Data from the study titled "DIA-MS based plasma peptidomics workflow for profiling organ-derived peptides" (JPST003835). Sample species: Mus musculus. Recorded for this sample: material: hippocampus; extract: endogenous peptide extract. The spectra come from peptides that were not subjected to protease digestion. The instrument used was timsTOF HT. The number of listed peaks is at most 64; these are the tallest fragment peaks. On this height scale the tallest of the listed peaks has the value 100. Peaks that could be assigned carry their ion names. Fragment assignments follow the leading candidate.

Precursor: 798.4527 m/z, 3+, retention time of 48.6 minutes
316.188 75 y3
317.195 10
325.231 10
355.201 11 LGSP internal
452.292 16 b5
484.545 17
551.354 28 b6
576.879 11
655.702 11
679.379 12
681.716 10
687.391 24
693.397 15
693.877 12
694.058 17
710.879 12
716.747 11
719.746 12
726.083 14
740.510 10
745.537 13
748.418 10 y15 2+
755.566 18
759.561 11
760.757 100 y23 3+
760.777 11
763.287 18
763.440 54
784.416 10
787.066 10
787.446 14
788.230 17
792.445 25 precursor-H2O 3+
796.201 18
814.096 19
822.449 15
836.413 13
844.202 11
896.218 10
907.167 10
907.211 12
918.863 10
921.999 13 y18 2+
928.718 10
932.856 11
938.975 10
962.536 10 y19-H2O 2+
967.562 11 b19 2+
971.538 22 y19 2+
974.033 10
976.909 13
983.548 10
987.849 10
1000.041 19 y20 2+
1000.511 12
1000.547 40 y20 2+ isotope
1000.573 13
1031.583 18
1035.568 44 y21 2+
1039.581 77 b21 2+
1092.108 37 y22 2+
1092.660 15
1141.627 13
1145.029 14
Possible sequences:
- LPLAGVFSLRAPGRAWAGLGSPLS (0.90)
Intensity explained: 45%
Bonds covered: 9 of 23
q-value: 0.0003
Protein: Tuberoinfundibular peptide of 39 residues (Pth2, Q91W27)
Location: 36-59
Measured neutral mass: 2392.336 Da